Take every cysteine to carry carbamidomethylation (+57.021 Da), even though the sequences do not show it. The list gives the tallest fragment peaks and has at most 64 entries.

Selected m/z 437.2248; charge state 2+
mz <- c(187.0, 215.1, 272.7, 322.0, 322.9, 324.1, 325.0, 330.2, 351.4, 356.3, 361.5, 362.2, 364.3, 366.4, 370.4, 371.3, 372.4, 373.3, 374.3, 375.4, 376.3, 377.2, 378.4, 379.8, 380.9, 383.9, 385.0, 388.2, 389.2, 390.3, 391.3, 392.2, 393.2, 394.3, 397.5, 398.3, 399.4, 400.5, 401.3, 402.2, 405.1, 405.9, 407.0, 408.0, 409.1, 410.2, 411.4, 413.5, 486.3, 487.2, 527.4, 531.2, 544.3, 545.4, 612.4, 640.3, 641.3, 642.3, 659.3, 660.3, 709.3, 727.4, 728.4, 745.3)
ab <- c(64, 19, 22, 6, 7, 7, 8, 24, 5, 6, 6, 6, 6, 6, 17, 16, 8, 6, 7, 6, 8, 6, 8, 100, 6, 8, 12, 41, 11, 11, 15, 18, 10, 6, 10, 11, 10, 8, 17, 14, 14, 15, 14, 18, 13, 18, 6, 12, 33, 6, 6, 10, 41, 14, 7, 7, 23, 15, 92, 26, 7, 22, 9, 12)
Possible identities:
- DVDRPGSK, confident
Formula: C35H60N12O14; Calculated monoisotopic mass: 872.4352 Da; Precursor mass error: -0.2 ppm; Explained intensity: 56%; Backbone bonds with an ion: 6 of 7
Marked peaks: 388.2: y4, 544.3: y5, 272.7: y5^2, 659.3: y6, 379.8: y7^2, 215.1: b2, 486.3: b4, 640.3: b6, 727.4: b7, 527.4: y5-NH3, 641.3: y6-H2O, 709.3: b7-H2O, 187.0: a2, 612.4: a6, 330.2: b3 or y6^2, 389.2: y4 13C, 487.2: b4 13C, 545.4: y5 13C, 660.3: y6 13C, 728.4: b7 13C

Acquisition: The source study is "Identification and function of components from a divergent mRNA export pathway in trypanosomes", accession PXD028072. Biological source: Trypanosoma cruzi Dm28c. The sample: strain: Dm28c; genotype: wild type. Enzyme: trypsin. Mass spectrometer used: LTQ Orbitrap XL ETD. Low-resolution MS/MS; allow 0.5 m/z on fragment masses.